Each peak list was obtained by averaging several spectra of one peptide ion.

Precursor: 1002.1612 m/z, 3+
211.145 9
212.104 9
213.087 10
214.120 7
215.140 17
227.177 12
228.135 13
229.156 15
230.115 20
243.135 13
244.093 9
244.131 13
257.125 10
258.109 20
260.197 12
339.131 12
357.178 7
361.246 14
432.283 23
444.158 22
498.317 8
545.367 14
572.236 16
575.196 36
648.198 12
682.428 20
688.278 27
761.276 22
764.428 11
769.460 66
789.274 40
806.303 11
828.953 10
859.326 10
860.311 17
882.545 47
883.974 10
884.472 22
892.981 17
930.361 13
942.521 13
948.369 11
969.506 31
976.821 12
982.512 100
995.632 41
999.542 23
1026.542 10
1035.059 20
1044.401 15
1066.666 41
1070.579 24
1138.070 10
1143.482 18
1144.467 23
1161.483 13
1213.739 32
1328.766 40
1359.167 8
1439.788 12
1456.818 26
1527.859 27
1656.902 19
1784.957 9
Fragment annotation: 212.104 b2-H2O, 213.087 b2-NH3, 214.120 internal NV, 215.140 internal TL, 227.177 internal LI, 228.135 internal VQ, 230.115 b2, 244.093 internal QD, 257.125 internal AAN, 258.109 internal QE, 260.197 y2, 357.178 internal VQE, 361.246 y3, 432.283 y4, 498.317 y9++, 545.367 y5, 682.428 y6, 764.428 y14++, 769.460 y7, 828.953 y15++, 882.545 y8, 883.974 y16-H2O++, 884.472 y16-NH3++, 892.981 y16++, 942.521 y17++, 995.632 y9, 999.542 y18++, 1026.542 y19-NH3++, 1035.059 y19++, 1066.666 y10, 1070.579 y20++, 1213.739 y11, 1328.766 y12, 1439.788 y13-NH3, 1456.818 y13, 1527.859 y14, 1656.902 y15, 1784.957 y16
Candidates:
- QTGC(cam)AMLCAANVQEAQDFALISHIATLK (confident)
Chemical formula: C128H210N36O41S3; Calculated monoisotopic mass: 3003.4616 Da

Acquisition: The specimen is from Escherichia coli. Acquired with HCD fragmentation.